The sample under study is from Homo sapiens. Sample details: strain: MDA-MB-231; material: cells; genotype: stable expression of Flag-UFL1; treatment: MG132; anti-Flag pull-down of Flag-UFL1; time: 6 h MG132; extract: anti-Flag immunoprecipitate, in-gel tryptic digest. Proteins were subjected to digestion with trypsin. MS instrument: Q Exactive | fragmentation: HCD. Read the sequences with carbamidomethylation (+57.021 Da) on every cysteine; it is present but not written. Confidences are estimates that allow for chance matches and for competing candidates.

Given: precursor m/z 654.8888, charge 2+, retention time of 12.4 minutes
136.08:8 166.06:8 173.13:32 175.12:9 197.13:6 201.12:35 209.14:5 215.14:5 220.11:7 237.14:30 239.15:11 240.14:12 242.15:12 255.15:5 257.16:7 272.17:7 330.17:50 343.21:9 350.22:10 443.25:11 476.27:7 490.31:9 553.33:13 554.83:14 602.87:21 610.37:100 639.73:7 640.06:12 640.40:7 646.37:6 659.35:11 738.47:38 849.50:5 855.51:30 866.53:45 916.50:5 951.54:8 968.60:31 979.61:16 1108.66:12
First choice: SLEIQKPAVAPR [99%]
Precursor error: +5.3 ppm
Bond coverage: 8 of 11
Source protein: Protein PRRC2A (PRRC2A, P48634)
Organism: Homo sapiens
Precursor neutral mass: 1307.763 Da
Order taken from the database: S1-L2, P7-V9
Annotation:
136.08 8 none
166.06 8 none
173.13 32 a2
175.12 9 y1
197.13 6 none
201.12 35 b2
209.14 5 none
215.14 5 none
220.11 7 none
237.14 30 none
239.15 11 none
240.14 12 none
242.15 12 internal IQ
255.15 5 y2-NH3
257.16 7 internal QK
272.17 7 y2
330.17 50 b3
343.21 9 y3
350.22 10 none
443.25 11 b4
476.27 7 none
490.31 9 y9++
553.33 13 none
554.83 14 y10++
602.87 21 y11-NH3++
610.37 100 y6
639.73 7 none
640.06 12 none
640.40 7 none
646.37 6 precursor-NH3++
659.35 11 none
738.47 38 y7
849.50 5 y8-NH3
855.51 30 none
866.53 45 y8
916.50 5 none
951.54 8 none
968.60 31 none
979.61 16 y9
1108.66 12 y10